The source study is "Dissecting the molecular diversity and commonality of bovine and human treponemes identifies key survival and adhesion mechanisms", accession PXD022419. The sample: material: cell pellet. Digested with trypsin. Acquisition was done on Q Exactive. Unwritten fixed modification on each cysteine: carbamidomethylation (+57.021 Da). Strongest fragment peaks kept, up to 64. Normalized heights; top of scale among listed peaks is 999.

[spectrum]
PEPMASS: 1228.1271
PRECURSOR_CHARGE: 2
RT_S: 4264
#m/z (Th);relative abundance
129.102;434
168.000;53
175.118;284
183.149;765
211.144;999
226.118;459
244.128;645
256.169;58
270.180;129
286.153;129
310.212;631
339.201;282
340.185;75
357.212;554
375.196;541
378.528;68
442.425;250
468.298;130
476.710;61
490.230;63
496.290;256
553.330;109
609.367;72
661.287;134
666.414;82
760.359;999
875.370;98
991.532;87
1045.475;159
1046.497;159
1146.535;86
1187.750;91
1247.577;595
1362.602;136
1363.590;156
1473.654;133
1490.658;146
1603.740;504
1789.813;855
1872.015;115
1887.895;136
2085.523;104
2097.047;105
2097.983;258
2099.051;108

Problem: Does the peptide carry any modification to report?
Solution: No modification to report.

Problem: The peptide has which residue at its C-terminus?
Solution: Arginine, i.e. R.

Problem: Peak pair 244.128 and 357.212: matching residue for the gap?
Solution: The observed gap, 113.084, agrees with the residue mass of leucine or isoleucine (L/I), 113.084.

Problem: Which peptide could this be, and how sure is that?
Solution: DKIPIVWLQDTTGIDVGNDAER, probability 0.99

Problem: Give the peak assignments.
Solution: 211.144 (internal IP) | 760.359 (y7) | 1789.813 (y16) | 183.149 (internal IP-CO) | 244.128 (b2) | 310.212 (internal PIV) | 1247.577 (y12) | 357.212 (b3) | 375.196 (y3) | 1603.740 (y15) | 226.118 (b2-H2O) | 175.118 (y1) | 339.201 (b3-H2O) | 496.290 (internal PIVW) | 1045.475 (y10) | 1490.658 (y14) | 1362.602 (y13) | 661.287 (y6) | 1473.654 (y14-NH3) | 286.153 (y2-H2O) | 2099.051 (y19) | 875.370 (y8) | 1146.535 (y11) | 666.414 (b6) | 340.185 (b3-NH3) | 490.230 (y4)

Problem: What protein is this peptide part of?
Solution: Glutaconyl-CoA decarboxylase subunit alpha (HMPREF9195_01433, A0AA87TER5, Treponema medium), residues 403 to 424.

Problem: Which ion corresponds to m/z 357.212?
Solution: The identity of the m/z 357.212 peak is b3: the first 3 residues (DKI), charge 1+.